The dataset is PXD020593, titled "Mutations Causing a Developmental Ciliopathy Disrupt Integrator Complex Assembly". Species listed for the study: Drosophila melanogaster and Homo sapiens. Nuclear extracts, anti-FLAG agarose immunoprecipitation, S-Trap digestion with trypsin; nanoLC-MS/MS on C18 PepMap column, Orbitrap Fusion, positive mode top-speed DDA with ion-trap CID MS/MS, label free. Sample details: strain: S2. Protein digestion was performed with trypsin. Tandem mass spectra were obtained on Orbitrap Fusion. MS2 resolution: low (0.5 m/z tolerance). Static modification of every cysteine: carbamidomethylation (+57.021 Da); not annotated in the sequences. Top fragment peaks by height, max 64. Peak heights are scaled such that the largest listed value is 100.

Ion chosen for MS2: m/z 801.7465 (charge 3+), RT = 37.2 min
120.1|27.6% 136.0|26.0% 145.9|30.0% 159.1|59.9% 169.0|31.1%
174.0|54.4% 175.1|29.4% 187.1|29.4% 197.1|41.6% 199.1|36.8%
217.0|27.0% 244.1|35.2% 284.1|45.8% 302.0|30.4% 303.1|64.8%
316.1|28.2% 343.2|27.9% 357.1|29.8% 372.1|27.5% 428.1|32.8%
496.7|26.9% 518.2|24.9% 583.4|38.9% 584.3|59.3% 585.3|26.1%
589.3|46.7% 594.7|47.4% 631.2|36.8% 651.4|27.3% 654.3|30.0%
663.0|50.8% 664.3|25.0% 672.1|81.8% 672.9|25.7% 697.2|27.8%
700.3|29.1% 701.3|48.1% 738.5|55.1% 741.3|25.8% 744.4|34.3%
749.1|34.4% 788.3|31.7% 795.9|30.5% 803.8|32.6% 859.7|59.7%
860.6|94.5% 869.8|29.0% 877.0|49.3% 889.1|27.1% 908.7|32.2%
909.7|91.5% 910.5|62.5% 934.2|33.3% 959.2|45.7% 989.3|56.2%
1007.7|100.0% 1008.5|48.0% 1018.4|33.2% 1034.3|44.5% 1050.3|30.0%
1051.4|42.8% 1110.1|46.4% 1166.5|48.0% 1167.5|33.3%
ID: [Acetyl]-MESPVVNEVAASLGGEKLEVFR (0.90)
Formula: C105H171N27O35S
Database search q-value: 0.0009
Peak annotations:
120.1|27.6% [immonium F] 136.0|26.0% [n/a] 145.9|30.0% [a1] 159.1|59.9% [n/a] 169.0|31.1% [n/a]
174.0|54.4% [b1] 175.1|29.4% [n/a] 187.1|29.4% [n/a] 197.1|41.6% [n/a] 199.1|36.8% [n/a]
217.0|27.0% [n/a] 244.1|35.2% [n/a] 284.1|45.8% [n/a] 302.0|30.4% [n/a] 303.1|64.8% [b2]
316.1|28.2% [n/a] 343.2|27.9% [b6++] 357.1|29.8% [n/a] 372.1|27.5% [b3-H2O] 428.1|32.8% [n/a]
496.7|26.9% [n/a] 518.2|24.9% [y9++] 583.4|38.9% [n/a] 584.3|59.3% [n/a] 585.3|26.1% [n/a]
589.3|46.7% [n/a] 594.7|47.4% [n/a] 631.2|36.8% [n/a] 651.4|27.3% [n/a] 654.3|30.0% [n/a]
663.0|50.8% [n/a] 664.3|25.0% [n/a] 672.1|81.8% [y19+++] 672.9|25.7% [n/a] 697.2|27.8% [n/a]
700.3|29.1% [n/a] 701.3|48.1% [y20+++] 738.5|55.1% [y14++] 741.3|25.8% [n/a] 744.4|34.3% [n/a]
749.1|34.4% [n/a] 788.3|31.7% [n/a] 795.9|30.5% [parent-H2O+++] 803.8|32.6% [n/a] 859.7|59.7% [y16++]
860.6|94.5% [n/a] 869.8|29.0% [n/a] 877.0|49.3% [n/a] 889.1|27.1% [n/a] 908.7|32.2% [n/a]
909.7|91.5% [y17++] 910.5|62.5% [n/a] 934.2|33.3% [n/a] 959.2|45.7% [y18++] 989.3|56.2% [n/a]
1007.7|100.0% [y19++] 1008.5|48.0% [n/a] 1018.4|33.2% [n/a] 1034.3|44.5% [y9] 1050.3|30.0% [n/a]
1051.4|42.8% [y20++] 1110.1|46.4% [n/a] 1166.5|48.0% [n/a] 1167.5|33.3% [n/a]